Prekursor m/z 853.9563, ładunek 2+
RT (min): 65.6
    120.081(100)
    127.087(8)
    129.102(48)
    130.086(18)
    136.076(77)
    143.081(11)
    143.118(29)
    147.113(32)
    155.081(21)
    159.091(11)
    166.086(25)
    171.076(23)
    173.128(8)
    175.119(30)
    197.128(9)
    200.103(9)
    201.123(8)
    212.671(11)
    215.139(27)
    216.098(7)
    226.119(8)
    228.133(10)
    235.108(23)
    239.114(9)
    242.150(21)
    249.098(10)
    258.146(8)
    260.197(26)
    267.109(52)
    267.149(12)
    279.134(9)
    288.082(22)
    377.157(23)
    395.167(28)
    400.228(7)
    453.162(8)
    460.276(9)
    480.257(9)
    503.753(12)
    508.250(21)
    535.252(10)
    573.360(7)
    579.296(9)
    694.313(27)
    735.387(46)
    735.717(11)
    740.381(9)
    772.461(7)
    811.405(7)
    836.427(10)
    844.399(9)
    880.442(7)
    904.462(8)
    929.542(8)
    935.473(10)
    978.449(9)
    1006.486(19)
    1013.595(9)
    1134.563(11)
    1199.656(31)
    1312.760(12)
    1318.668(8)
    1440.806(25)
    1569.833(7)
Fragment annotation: 147.113 = y1 +K, 260.197 = y2 +L, 460.276 = y4 +AE, 573.360 = y5 +I, 772.461 = y7 +AQ, 1013.595 = y9 +LQ, 1199.656 = y11 +AD, 1312.760 = y12 +I, 1440.806 = y13 +Q, 1569.833 = y14 +E, 267.109 = b2 +HE, 395.167 = b3 +Q, 508.250 = b4 +I, 579.296 = b5 +A, 694.313 = b6 +D, 935.473 = b8 +LQ, 1006.486 = b9 +A, 503.753 = b9++, 1134.563 = b10 +Q, 1318.668 = b12 +IA, 129.102 = y1-H2O, 130.086 = y1-NH3, 249.098 = b2-H2O, 377.157 = b3-H2O, 239.114 = a2, 480.257 = a4
Possible peptides:
1. HEQIADLQAQIAELK [almost certain, 99%]
Mods: none | Theoretical neutral mass: 1705.8999 Da | Precursor mass error: -1.1 ppm | Measured neutral mass: 1705.898 Da | Order not fixed by the main ion series: L7-Q8

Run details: In terms of species, the sample is from Homo sapiens. The sample: material: lung tissue; clinical group: adjacent non-malignant lung tissue; method: nanoLC-MS/MS, Q Exactive Plus, data-dependent, label-free. Fragmentation by HCD.